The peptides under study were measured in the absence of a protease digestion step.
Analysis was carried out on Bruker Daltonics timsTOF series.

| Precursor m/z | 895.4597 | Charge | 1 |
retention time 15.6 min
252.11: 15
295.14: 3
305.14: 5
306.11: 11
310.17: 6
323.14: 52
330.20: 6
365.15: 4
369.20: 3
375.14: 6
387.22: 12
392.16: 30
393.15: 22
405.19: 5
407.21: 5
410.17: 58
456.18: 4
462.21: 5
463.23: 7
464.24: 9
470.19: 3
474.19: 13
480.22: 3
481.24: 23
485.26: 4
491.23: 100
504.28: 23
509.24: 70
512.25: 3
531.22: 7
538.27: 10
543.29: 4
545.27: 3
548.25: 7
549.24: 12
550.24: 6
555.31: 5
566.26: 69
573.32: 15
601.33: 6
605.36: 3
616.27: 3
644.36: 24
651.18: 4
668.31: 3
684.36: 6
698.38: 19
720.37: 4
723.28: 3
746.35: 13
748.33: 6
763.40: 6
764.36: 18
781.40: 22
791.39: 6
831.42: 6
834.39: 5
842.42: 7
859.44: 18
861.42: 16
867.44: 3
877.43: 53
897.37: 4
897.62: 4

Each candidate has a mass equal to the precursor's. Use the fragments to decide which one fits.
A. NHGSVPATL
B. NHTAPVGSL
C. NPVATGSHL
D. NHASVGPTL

The answer is D, NHASVGPTL. The counts of b and y ions that match are 4 for A, 4 for B, 3 for C and 11 for D.

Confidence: 0.99
Marked peaks: b5-H2O (491.23), b5 (509.24), b6 (566.26), b4 (410.17), parent-H2O (877.43), b3 (323.14), b4-H2O (392.16), y7 (644.36), a5 (481.24), b4-NH3 (393.15), y8 (781.40), b8 (764.36), y6 (573.32), b2 (252.11), b8-H2O (746.35), y4 (387.22), b6-NH3 (549.24), a6 (538.27), b6-H2O (548.25), y3 (330.20), y8-H2O (763.40), b6-NH3 13C (550.24), y6-H2O (555.31), y4-H2O (369.20), a3 (295.14)